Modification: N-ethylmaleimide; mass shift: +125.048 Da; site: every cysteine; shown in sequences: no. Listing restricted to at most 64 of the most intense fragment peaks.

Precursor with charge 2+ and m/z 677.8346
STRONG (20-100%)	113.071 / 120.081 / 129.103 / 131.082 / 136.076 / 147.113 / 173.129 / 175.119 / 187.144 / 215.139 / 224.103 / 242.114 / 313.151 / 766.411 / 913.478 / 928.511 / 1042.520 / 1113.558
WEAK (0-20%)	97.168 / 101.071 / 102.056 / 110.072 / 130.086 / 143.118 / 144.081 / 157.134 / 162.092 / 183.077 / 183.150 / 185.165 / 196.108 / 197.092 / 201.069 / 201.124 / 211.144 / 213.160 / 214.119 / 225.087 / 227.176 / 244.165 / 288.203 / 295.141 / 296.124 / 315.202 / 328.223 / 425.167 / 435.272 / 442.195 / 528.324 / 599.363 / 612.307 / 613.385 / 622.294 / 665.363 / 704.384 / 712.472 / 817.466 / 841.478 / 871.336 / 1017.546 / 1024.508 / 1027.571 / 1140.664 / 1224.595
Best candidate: (+42.01)-AQAEFTTEFLR (likely)
Measured neutral mass: 1353.655 Da
Labelled peaks: imm(Q) at 101.071; imm(E) at 102.056; imm(F) at 120.081; y1 at 175.119; a2 at 214.119; b2-H2O at 224.103; b2-NH3 at 225.087; b2 at 242.114; y2 at 288.203; b3-H2O at 295.141; b3-NH3 at 296.124; b3 at 313.151; b4-NH3 at 425.167; y3 at 435.272; b4 at 442.195; y10-H2O++ at 612.307; y5 at 665.363; y6 at 766.411; y7 at 913.478; y8-H2O at 1024.508; y8 at 1042.520; y9 at 1113.558; y10-NH3 at 1224.595

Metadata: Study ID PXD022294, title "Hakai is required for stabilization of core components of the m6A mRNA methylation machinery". organism=Drosophila melanogaster. Conditions of this sample: strain: S2R+; material: cells; genotype: control knockdown (lacZ dsRNA). Digestion enzyme: trypsin. The instrument was Q Exactive Plus, and the fragmentation method was HCD.